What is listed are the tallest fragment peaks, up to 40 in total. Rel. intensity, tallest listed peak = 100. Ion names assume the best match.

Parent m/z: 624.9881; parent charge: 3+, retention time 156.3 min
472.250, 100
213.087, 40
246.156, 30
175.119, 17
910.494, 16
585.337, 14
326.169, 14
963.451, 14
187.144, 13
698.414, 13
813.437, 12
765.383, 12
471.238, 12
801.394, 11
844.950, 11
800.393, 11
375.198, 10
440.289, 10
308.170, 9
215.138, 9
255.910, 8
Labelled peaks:
m/z 175.119: y1 +R
m/z 246.156: y2 +A
m/z 375.198: y3 +E
m/z 472.250: y4 +P
m/z 585.337: y5 +L
m/z 698.414: y6 +L
m/z 813.437: y7 +D
m/z 910.494: y8 +P
m/z 308.170: b3 +GLH
m/z 471.238: b4 +Y
m/z 800.393: b7 +TLD
m/z 963.451: b8 +Y
m/z 187.144: int(TL-28)
m/z 213.087: int(PD)
m/z 215.138: int(TL)
m/z 326.169: int(PDL)
Peptide call: GLHYTLDYPDLLPEAR (0.99)
Modifications: none | Precursor error: +0.4 ppm | Bonds covered: 11 of 15 | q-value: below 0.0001 | Source protein: L-aspartate oxidase (nadB, Q51363) | Location: 512-527

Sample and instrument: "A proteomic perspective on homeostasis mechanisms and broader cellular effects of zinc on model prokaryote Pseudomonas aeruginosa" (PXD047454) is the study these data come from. The sample was taken from Pseudomonas aeruginosa PAO1. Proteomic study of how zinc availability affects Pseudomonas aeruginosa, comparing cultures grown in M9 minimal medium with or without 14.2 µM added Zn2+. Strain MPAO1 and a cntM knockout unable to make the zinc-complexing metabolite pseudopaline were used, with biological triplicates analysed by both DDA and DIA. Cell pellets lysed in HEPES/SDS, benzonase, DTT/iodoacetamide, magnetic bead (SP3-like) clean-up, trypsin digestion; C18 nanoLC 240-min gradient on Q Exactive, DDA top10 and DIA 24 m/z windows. Sample details: material: cells; medium: M9 minimal medium; time: 16 h (mid-log phase). Proteolysis was carried out with trypsin. Note that the instrument was Q Exactive.